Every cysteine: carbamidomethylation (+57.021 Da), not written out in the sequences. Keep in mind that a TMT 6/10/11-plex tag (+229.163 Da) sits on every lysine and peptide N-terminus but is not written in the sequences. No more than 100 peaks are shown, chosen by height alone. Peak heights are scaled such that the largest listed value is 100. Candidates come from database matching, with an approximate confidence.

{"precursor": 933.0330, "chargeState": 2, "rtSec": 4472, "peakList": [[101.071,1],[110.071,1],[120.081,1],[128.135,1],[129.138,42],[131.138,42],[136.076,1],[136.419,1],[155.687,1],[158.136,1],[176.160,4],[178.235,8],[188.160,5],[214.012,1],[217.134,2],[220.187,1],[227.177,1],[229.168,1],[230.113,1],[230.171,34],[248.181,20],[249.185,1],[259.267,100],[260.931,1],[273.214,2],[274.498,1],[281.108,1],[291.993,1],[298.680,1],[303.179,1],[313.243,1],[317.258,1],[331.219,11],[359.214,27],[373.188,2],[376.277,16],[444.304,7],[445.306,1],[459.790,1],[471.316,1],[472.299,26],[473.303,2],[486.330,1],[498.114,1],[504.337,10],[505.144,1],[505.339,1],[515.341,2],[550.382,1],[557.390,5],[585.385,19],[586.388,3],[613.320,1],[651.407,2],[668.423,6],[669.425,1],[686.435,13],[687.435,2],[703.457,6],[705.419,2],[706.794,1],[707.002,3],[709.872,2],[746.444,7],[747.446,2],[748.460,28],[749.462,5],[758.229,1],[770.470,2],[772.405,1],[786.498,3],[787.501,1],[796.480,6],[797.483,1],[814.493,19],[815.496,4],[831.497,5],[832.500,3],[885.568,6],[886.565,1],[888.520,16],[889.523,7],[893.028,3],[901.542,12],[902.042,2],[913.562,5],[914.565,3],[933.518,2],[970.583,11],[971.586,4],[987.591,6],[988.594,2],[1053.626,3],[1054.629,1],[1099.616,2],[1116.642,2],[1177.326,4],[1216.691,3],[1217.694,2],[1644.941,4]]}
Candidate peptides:
1. ELLTQVGM[+15.9949]PFQK, very high
Monoisotopic mass: 1864.0534 Da; Error: -1.0 ppm; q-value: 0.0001; Observed mass: 1864.051 Da; Order not fixed by the main ion series: none
Ions assigned:
129.14  tag reporter
131.14  tag reporter
230.17  cleaved tag
748.46  y4
359.21  b1
472.30  b2
814.49  b5
585.39  b3
376.28  y1
888.52  y6-64
686.44  b4
331.22  a1
970.58  b7
504.34  y2
444.30  a2
889.52  y6-64 isotope
668.42  b4-18
987.59  y7-64
796.48  b5-18
885.57  a6
557.39  a3
749.46  y4 isotope
831.50  y5-64
913.56  b6
815.50  b5 isotope
971.59  b7 isotope
586.39  b3 isotope
786.50  a5
914.57  b6 isotope
1053.63  b8-64
1216.69  y9-64
832.50  y5-64 isotope
988.59  y7-64 isotope
687.44  b4 isotope
1099.62  b8-18
373.19  internal-PFQ
651.41  y3
473.30  b2 isotope
1217.69  y9-64 isotope
797.48  b5-18 isotope
787.50  a5 isotope
445.31  a2 isotope
486.33  y2-18
120.08  imm(F)
505.34  y2 isotope
1054.63  b8-64 isotope
886.57  a6 isotope
669.43  b4-18 isotope
128.14  tag reporter
230.11  internal-TQ
227.18  internal-LL
101.07  imm(Q)

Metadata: Sample origin: Bacillus subtilis PY79. Conditions of this sample: strain: PY79; material: mature spores; extract: high pH reversed-phase peptide fraction; fraction: 6. The peptides result from digestion with trypsin. Acquisition was done on Orbitrap Fusion.